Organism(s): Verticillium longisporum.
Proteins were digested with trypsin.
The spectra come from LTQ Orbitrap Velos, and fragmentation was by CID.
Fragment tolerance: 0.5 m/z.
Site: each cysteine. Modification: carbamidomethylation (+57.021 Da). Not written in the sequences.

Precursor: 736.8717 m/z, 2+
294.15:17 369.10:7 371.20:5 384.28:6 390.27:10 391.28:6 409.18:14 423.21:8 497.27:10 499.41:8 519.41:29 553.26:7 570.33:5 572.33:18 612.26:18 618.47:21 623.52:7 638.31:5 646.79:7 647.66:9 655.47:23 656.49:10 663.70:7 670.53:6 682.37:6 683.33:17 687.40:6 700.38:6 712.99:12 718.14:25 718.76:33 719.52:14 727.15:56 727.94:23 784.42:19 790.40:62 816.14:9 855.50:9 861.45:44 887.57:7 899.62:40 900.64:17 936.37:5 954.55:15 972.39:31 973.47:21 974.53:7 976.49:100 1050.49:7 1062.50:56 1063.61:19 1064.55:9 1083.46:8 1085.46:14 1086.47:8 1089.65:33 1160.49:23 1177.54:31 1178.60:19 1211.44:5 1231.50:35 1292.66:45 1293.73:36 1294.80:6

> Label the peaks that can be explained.
390.27 is y3 +QSR | 519.41 is y4 +E | 618.47 is y5 +V | 790.40 is y7 +GD | 861.45 is y8 +A | 976.49 is y9 +D | 1089.65 is y10 +I | 1160.49 is y11 +A | 1231.50 is y12 +A | 384.28 is b4 | 497.27 is b5 +I | 612.26 is b6 +D | 683.33 is b7 +A | 855.50 is b9 +GD | 954.55 is b10 +V | 1083.46 is b11 +E | 1211.44 is b12 +Q | 936.37 is b10-H2O | 655.47 is a7

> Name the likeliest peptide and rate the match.
LQAAIDAGDVEQSR
Est. probability: 99%

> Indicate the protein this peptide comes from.
Beta-glucosidase cel3A (BN1708_015768, A0A0G4M7C1), residues 306 to 319 (not unique: other genes encoding it, 1).

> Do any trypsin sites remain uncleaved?
It has none.

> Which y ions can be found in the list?
y3, y4, y5, y7, y8, y9, y10, y11 and y12.